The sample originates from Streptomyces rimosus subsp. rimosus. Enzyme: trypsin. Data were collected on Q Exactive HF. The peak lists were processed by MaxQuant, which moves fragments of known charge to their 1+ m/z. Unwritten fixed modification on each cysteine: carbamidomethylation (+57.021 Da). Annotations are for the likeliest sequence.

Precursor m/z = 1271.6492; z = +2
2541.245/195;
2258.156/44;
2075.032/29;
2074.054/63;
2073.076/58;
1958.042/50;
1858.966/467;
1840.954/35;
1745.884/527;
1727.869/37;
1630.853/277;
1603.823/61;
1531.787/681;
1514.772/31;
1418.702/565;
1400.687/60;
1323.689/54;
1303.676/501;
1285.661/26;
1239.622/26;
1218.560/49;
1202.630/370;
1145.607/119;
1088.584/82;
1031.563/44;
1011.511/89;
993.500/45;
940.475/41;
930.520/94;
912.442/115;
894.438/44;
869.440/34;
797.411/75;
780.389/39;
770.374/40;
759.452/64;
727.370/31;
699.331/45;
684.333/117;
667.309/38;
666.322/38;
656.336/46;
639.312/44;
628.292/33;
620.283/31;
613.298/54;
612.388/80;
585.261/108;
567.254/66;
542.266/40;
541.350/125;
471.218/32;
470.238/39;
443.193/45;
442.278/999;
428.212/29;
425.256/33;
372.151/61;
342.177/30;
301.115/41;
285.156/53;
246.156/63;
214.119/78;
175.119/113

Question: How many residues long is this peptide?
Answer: The peptide is 27 residues long.

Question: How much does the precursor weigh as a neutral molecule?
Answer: 2541.284 Da; that is (m/z − 1.00728) times 2.

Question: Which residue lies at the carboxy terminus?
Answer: R, that is, arginine.

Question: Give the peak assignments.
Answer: {"y4": 442.278, "y16": 1531.787, "y15": 1418.702, "y18": 1745.884, "y14": 1303.676, "y19": 1858.966, "y13": 1202.630, "y17": 1630.853, "y5": 541.350, "y12": 1145.607, "b8": 684.333, "b10": 912.442, "y1": 175.119, "b7": 585.261, "y9": 930.520, "b11": 1011.511, "y11": 1088.584, "y6": 612.388, "b3": 214.119, "b9": 797.411, "b7-H2O": 567.254, "y7": 759.452, "y2": 246.156, "int AGQD": 372.151, "y15-H2O": 1400.687, "y21": 2073.076, "b4": 285.156, "y20": 1958.042, "a8": 656.336, "b11-H2O": 993.500, "b10-H2O": 894.438, "y23": 2258.156, "y10": 1031.563, "int GQD": 301.115, "b9-NH3": 780.389, "b6": 470.238, "b8-H2O": 666.322, "b8-NH3": 667.309, "y18-H2O": 1727.869, "y19-H2O": 1840.954, "y16-NH3": 1514.772, "b5": 342.177, "b13": 1239.622, "y14-H2O": 1285.661}

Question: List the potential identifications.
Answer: AAAAGQDVLDVLDTGGGTGNFAVPVAR (prob. 99%)

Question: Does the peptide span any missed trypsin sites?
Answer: It has none.

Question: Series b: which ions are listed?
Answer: b3, b4, b5, b6, b7, b8, b9, b10, b11 and b13.